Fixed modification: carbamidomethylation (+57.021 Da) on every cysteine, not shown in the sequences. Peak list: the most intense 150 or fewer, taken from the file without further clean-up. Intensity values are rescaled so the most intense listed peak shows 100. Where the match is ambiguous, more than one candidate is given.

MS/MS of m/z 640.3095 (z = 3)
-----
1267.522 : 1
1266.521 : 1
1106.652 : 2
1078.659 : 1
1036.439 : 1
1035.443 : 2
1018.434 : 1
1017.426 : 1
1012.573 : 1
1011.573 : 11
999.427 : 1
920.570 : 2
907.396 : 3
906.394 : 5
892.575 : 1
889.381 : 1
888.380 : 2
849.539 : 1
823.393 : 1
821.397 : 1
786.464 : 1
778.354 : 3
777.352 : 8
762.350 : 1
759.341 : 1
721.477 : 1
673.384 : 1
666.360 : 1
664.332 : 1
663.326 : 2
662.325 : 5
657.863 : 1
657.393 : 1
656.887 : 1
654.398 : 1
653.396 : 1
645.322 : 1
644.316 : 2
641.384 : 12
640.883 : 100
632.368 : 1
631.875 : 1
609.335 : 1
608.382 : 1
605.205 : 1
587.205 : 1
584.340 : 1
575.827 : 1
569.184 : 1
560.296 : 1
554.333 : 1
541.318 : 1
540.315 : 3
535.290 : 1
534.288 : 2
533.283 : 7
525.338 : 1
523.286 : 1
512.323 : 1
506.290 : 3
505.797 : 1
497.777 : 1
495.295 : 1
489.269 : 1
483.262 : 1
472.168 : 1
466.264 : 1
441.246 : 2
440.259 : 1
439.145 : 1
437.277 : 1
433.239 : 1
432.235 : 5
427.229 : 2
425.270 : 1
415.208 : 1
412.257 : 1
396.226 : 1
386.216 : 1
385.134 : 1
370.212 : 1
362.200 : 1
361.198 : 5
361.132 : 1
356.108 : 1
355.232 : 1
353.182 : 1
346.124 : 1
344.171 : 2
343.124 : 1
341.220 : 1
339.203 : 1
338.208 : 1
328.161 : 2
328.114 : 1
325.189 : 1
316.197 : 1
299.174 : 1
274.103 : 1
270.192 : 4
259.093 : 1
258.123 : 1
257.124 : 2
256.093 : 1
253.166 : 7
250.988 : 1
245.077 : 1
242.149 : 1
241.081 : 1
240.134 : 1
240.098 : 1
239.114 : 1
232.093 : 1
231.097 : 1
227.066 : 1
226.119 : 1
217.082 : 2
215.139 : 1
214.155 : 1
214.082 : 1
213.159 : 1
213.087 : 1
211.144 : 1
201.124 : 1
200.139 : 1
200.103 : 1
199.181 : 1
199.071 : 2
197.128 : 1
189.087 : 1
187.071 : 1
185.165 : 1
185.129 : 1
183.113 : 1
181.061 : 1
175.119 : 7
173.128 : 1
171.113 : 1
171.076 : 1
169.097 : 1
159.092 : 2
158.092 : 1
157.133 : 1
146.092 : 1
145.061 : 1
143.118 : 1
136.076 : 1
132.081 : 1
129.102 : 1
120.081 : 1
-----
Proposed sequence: VAQQLLSGSEEDETAWR 99%
PTMs: none | Chemical formula: C81H127N23O31 | Monoisotopic mass: 1917.9068 Da | Precursor error: -0.1 ppm | Bonds covered: 13 of 16 | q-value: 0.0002 | Source protein: Mycocerosate synthase (mas, A0ABD4Q2W2) | Position in protein: 1374-1390 | Organism: Mycobacterium tuberculosis | Precursor neutral mass: 1917.907 Da | Order taken from the database: V1-A2, S7-S9
Ion assignments: y1 +R at 175.119; y2 +W at 361.198; y3 +A at 432.235; y4 +T at 533.283; y5 +E at 662.325; y6 +D at 777.352; y7 +E at 906.394; y8 +E at 1035.443; y11 +SGS at 1266.521; b2 +VA at 171.113; b3 +Q at 299.174; b4 +Q at 427.229; b5 +L at 540.315; b6 +L at 653.396; y1-NH3 at 158.092; y2-NH3 at 344.171; y3-NH3 at 415.208; y5-H2O at 644.316; y6-H2O at 759.341; y7-H2O at 888.380; y8-H2O at 1017.426; b5-NH3 at 523.286; a2 at 143.118; a5 at 512.323; internal SG at 145.061; internal LS-CO at 173.128; internal LS-H2O at 183.113; internal SE-CO at 189.087; internal SE-H2O at 199.071; internal AQ at 200.103; internal LS at 201.124; internal ET-H2O at 213.087; internal SGS-H2O at 214.082; internal QL-CO at 214.155; internal SE at 217.082; internal ED-H2O at 227.066; internal ET at 231.097; internal SGS at 232.093; internal EE-H2O at 241.081; internal QL at 242.149; internal ED at 245.077; internal GSE-H2O at 256.093; internal QQ at 257.124; internal AW at 258.123; internal EE at 259.093; internal GSE at 274.103; internal SEE-H2O at 328.114; internal AQQ at 328.161; internal SEE at 346.124; internal QLL at 355.232; internal SGSE at 361.132; internal QQL at 370.212; internal AQQL at 441.246; immonium W at 159.092; y2 13C at 362.200; y3 13C at 433.239; y4 13C at 534.288; y4 13C2 at 535.290; b5 13C at 541.318; y5-H2O 13C at 645.322; b6 13C at 654.398; y5 13C at 663.326; y5 13C2 at 664.332; y6 13C at 778.354; y7-H2O 13C at 889.381; y7 13C at 907.396; y8-H2O 13C at 1018.434; y8 13C at 1036.439; y11 13C at 1267.522
Probably mixed in: LRPQILQAWR (2+), giving b2 at 270.192; y4 at 560.296; b5 at 608.382; y5 at 673.384; b6 at 721.477; y6 at 786.464; b7 at 849.539; b8 at 920.570; y8 at 1011.573; b9 at 1106.652

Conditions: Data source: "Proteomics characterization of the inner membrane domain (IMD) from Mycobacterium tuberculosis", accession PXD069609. The sample was obtained from Mycobacterium tuberculosis TBR27. Membrane fractions pelleted, SDS-PAGE short run, in-gel trypsin digestion; nanoLC on C18 column, 150 min gradient, Q Exactive DDA, HCD. Sample conditions: material: inner membrane domain fraction; medium: Middlebrook 7H9 with OADC. Enzyme: trypsin. Recorded on Q Exactive.